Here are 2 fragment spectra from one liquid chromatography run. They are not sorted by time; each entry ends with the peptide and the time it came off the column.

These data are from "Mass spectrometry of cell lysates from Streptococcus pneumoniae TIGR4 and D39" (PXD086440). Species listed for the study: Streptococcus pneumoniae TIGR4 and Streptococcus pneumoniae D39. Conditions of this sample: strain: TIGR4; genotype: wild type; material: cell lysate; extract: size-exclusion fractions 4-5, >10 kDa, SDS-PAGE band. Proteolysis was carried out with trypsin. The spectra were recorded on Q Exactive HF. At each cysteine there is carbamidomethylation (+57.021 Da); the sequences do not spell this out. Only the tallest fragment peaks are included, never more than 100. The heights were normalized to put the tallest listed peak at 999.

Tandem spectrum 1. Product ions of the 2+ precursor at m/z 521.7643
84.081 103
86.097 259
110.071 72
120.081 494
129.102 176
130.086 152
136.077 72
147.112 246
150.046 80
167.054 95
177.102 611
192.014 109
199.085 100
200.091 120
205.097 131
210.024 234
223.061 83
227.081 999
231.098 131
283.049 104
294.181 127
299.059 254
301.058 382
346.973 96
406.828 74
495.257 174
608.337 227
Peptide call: GFTELGSGFK
Assignment confidence: 0.99
Peak assignments:
147.11	y1
294.18	y2
495.26	y5
608.34	y6
205.10	b2
129.10	y1-H2O
130.09	y1-NH3
177.10	a2
231.10	internal TE
84.08	immonium K-NH3
86.10	immonium L/I
120.08	immonium F
Elution time: 60.5 minutes

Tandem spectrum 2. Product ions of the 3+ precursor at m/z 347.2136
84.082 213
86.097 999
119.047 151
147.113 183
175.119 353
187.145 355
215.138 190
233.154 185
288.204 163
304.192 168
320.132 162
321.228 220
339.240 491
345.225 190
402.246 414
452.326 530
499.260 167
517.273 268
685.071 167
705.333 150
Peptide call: KPIIADGGIR
Assignment confidence: 0.99
Peak assignments:
175.12	y1
288.20	y2
345.23	y3
402.25	y4
517.27	y5
339.24	b3
452.33	b4
499.26	y5-H2O
321.23	b3-H2O
84.08	immonium K-NH3
86.10	immonium L/I
Elution time: 47.7 minutes